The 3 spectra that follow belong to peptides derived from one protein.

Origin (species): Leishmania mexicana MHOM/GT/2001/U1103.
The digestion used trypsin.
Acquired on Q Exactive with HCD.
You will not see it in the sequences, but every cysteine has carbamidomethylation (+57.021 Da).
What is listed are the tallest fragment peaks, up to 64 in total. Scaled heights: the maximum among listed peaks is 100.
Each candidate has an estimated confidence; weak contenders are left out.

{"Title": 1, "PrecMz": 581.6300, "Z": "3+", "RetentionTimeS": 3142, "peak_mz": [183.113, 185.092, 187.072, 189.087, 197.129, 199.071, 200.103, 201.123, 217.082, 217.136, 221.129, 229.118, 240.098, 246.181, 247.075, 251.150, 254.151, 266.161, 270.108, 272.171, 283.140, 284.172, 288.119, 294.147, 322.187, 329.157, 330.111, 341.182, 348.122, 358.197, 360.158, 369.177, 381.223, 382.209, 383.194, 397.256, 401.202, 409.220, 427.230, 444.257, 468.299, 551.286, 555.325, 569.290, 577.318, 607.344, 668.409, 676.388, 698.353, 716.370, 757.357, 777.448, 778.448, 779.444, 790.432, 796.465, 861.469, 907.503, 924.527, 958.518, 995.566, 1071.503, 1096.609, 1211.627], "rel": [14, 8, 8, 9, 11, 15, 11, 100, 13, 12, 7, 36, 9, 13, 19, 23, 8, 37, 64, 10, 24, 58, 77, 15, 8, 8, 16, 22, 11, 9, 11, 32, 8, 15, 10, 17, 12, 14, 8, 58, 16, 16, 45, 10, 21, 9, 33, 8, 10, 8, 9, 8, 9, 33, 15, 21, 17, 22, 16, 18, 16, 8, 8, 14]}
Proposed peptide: TADLMDTAQQLSALHK
Confidence: 98%
Assignments:
m/z 266.16: y2-H2O
m/z 270.11: b3-H2O
m/z 284.17: y2
m/z 288.12: b3
m/z 322.19: internal-ALH
m/z 330.11: internal-MDT-H2O
m/z 348.12: internal-MDT
m/z 360.16: internal-DLM
m/z 383.19: b4-H2O
m/z 397.26: y3
m/z 401.20: b4
m/z 409.22: internal-SALH
m/z 468.30: y4
m/z 555.33: y5
m/z 668.41: y6
m/z 778.45: y7-H2O
m/z 779.44: y7-NH3
m/z 796.47: y7
m/z 907.50: y8-NH3
m/z 924.53: y8
m/z 995.57: y9
m/z 1096.61: y10
m/z 1211.63: y11

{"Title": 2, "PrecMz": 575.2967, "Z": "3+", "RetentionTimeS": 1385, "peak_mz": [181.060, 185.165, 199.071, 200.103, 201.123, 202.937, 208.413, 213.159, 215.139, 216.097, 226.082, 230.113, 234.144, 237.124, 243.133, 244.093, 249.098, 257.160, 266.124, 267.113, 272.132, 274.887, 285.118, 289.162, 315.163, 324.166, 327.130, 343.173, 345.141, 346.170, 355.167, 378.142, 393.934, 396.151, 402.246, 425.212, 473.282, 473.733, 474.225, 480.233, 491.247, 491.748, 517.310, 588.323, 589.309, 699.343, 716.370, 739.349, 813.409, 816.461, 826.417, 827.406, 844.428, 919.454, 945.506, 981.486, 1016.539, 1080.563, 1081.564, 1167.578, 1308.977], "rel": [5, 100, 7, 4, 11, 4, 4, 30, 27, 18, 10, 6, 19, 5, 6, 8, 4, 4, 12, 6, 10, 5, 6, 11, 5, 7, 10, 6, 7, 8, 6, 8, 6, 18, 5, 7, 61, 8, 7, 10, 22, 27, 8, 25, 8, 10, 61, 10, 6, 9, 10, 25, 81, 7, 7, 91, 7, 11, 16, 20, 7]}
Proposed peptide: VLENTSVHQQDALNR
Confidence: 99%
Assignments:
m/z 185.17: a2
m/z 213.16: b2
m/z 215.14: internal-LE-CO
m/z 216.10: internal-NT
m/z 226.08: internal-EN-H2O
m/z 243.13: internal-LE
m/z 244.09: internal-EN
m/z 266.12: internal-HQ
m/z 272.13: y2-NH3
m/z 289.16: y2
m/z 324.17: internal-SVH
m/z 327.13: internal-ENT-H2O
m/z 345.14: internal-ENT
m/z 402.25: y3
m/z 425.21: internal-TSVH
m/z 473.28: y4
m/z 491.25: y8^2
m/z 491.75: y8^2 M+1
m/z 699.34: y6-NH3
m/z 716.37: y6
m/z 826.42: y7-H2O
m/z 827.41: y7-NH3
m/z 844.43: y7
m/z 981.49: y8
m/z 1080.56: y9
m/z 1167.58: y10

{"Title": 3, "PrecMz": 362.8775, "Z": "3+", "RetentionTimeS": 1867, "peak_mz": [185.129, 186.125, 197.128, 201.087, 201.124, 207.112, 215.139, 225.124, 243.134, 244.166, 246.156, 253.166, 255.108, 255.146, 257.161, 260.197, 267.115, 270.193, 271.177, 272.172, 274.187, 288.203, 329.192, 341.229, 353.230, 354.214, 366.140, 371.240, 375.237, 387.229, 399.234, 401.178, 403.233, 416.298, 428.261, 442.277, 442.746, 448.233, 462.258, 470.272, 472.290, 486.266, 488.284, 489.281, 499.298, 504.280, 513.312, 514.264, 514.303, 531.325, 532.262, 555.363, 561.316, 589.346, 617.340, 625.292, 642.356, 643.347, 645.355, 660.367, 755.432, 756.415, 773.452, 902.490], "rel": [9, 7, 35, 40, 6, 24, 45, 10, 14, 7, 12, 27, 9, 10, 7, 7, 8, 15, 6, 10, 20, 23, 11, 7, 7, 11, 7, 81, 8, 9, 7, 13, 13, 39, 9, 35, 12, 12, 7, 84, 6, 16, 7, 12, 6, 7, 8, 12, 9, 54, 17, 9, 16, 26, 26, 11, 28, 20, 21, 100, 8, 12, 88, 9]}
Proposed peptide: IAELEDRLK
Confidence: 99%
Assignments:
m/z 185.13: b2
m/z 257.16: y4-H2O^2
m/z 260.20: y2
m/z 387.23: y6^2
m/z 401.18: internal-EDR
m/z 416.30: y3
m/z 442.75: y7-H2O^2
m/z 513.31: y4-H2O
m/z 514.26: internal-LEDR
m/z 514.30: y4-NH3
m/z 531.33: y4
m/z 642.36: y5-H2O
m/z 643.35: y5-NH3
m/z 660.37: y5
m/z 773.45: y6
m/z 902.49: y7
Likely co-fragmented peptide: IRAEFTPVR (3+), giving b2 270.19, y2 274.19, b3 341.23, y3 371.24, b4 470.27, y4 472.29, b5 617.34

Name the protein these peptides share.
Plectin (LMXM_21_0825, E9AV52).